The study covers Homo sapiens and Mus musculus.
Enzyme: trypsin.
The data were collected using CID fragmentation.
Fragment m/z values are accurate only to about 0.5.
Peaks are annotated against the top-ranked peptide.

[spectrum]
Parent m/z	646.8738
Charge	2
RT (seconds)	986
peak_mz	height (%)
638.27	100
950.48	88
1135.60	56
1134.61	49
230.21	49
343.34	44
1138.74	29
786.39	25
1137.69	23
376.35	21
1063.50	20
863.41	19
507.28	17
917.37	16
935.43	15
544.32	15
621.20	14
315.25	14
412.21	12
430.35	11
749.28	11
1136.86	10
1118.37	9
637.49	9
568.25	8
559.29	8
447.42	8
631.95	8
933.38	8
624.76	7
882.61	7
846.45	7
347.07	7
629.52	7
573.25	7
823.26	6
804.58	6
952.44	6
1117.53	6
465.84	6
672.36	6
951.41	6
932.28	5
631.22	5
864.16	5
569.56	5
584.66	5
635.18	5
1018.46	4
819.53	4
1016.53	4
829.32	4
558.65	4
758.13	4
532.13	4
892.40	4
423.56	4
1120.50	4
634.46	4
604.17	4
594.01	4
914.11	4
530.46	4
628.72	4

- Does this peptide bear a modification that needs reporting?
  Yes. On the peptide: a TMT 6/10/11-plex tag on the N-terminus and a TMT 6/10/11-plex tag on K7.

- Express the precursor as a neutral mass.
  Multiplying (m/z − 1.00728) by 2 gives a neutral mass of 1291.733 Da.

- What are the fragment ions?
  a1 at 315.25, b1 at 343.34, y1 at 376.35, b2-H2O at 412.21, b2 at 430.35, y2 at 507.28, b3 at 544.32, y3 at 621.20, precursor-H2O^2+ at 638.27, b4 at 672.36, y4 at 749.28, b5 at 786.39, y5-NH3 at 846.45, y5 at 863.41, b6 at 917.37, y6-NH3 at 933.38, y6 at 950.48, y6 isotope at 951.41

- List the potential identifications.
  - [TMT6plex]-ISNQNMK[TMT6plex] (99%)

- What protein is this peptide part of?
  E3 ubiquitin-protein ligase RNF213 (Rnf213, E9Q555, Mus musculus), residues 778 to 784.

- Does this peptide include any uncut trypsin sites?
  There are none.